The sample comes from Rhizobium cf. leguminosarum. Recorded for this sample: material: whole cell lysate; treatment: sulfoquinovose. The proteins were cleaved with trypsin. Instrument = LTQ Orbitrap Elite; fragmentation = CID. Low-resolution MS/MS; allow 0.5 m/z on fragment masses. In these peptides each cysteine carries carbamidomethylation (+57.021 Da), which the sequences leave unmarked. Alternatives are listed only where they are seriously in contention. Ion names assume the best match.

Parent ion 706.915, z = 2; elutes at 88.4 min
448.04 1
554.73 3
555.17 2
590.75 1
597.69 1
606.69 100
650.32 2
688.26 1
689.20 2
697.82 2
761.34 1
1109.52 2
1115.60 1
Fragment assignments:
606.69 y11^2+
Matches:
* ISPPGSIIFVNLR 90%
Elemental formula: C66H109N17O17
Theoretical neutral mass: 1411.8187 Da
Matched intensity: 84%
Backbone bonds with an ion: 1 of 12
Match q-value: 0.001